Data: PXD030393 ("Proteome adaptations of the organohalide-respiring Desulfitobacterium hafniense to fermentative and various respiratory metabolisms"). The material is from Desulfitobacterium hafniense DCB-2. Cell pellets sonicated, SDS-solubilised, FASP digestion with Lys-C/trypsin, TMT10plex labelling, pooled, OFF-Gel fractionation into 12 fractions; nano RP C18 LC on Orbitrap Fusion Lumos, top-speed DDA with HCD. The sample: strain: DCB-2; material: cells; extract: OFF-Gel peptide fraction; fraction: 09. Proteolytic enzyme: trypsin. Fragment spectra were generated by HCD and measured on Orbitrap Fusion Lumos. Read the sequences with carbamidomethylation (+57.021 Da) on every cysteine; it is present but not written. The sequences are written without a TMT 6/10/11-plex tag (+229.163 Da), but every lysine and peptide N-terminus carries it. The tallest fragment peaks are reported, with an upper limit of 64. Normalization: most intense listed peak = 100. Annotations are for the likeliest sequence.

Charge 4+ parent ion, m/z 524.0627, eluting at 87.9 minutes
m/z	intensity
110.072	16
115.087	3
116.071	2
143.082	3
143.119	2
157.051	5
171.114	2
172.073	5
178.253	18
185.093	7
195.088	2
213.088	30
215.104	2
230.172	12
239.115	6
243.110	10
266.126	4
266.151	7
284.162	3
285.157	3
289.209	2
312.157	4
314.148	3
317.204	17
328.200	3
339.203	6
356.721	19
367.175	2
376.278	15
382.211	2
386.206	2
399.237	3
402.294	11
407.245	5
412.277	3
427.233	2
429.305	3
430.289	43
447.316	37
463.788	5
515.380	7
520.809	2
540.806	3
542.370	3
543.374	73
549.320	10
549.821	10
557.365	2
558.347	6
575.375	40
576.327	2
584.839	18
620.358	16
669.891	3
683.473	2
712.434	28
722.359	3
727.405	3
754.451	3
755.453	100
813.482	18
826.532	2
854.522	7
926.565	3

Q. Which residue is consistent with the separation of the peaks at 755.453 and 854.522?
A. Gap: 99.069 | Match: valine (V) | Residue mass: 99.068

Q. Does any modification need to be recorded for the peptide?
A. No, none.

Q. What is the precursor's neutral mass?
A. (m/z − 1.00728) × 4 = 2092.222 Da.

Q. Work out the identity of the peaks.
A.
- y1 +K, 376.28
- y2 +A, 447.32
- y3 +Q, 575.38
- y4 +H, 712.43
- y4++, 356.72
- y5 +T, 813.48
- y5++, 407.25
- y6 +L, 926.57
- y6++, 463.79
- y7++ +N, 520.81
- y8++ +G, 549.32
- y9++ +A, 584.84
- y10++ +A, 620.36
- y11++ +V, 669.89
- y12++ +D, 727.41
- b1 +S, 317.20
- b2 +I, 430.29
- b3 +L, 543.37
- b5 +PD, 755.45
- b6 +V, 854.52
- y2-H2O, 429.31
- y3-H2O, 557.37
- y3-NH3, 558.35
- y8-NH3++, 540.81
- y9-NH3++, 576.33
- b2-H2O, 412.28
- a1, 289.21
- a2, 402.29
- a3, 515.38
- a6, 826.53
- internal AA-CO, 115.09
- internal AA, 143.08
- internal VA-CO, 143.12
- internal VA, 171.11
- internal GN, 172.07
- internal PD-CO, 185.09
- internal PD, 213.09
- internal DV, 215.10
- internal TH, 239.12
- internal AGN, 243.11
- internal HQ, 266.13
- internal GNL, 285.16
- internal PDV, 312.16
- internal AAGN, 314.15
- internal THQ, 367.18
- internal GNLT, 386.21
- H immonium, 110.07
- intact tag, 230.17
- y8++ isotope, 549.82

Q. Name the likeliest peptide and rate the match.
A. SILPDVAAGNLTHQAK
Match probability: 99%

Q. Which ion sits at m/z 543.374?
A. Assignment for m/z 543.374: b3, i.e. the first 3 residues (SIL), charge 1+.

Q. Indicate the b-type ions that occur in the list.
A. b1, b2, b3, b5 and b6.

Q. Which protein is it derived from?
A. Flagellar hook-length control protein (Dhaf_4126, B8FTP3), residues 369 to 384.